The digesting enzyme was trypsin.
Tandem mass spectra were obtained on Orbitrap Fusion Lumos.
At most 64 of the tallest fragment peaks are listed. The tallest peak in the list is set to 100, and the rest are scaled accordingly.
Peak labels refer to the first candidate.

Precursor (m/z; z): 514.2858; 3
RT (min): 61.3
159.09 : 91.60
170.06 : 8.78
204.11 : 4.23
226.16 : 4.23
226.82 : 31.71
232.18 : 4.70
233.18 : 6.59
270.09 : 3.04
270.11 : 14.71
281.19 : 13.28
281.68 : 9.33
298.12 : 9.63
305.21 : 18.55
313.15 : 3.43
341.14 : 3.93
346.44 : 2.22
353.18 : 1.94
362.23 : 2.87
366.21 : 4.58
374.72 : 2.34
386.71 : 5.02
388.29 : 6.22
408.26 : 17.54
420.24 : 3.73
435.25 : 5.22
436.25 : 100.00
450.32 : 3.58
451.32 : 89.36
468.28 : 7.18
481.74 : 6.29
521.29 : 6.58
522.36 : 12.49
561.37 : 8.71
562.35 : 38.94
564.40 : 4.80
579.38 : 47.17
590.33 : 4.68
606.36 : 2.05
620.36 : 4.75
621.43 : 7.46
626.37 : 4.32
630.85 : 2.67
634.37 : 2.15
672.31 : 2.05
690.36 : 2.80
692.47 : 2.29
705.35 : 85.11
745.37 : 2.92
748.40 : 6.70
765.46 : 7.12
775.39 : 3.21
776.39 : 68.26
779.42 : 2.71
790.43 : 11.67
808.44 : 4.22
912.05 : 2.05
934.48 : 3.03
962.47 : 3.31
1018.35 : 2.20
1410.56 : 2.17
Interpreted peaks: 159.09 -> imm(W); 226.16 -> y1++; 270.11 -> internal-PGD; 281.68 -> y2-NH3++; 305.21 -> cleaved tag; 341.14 -> internal-PGDA; 374.72 -> y3-NH3++; 408.26 -> a1; 436.25 -> b1; 451.32 -> y1; 561.37 -> y2-H2O; 562.35 -> y2-NH3; 579.38 -> y2; 590.33 -> b3; 705.35 -> b4; 748.40 -> a5; 765.46 -> y3; 776.39 -> b5; 934.48 -> a6; 962.47 -> b6
Leading candidate: (tmtpro)-MPGDAWQK(tmtpro)
Conf.: almost certain, 99%
Alternatives: none
Chemical formula: C57[13C]14H111N13[15N]4O18S
Calculated monoisotopic mass: 1539.8365 Da
Explained intensity: 74%
Cleavages seen: 6 of 7
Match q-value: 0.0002
Observed mass: 1539.836 Da
Order taken from the database: P2-G3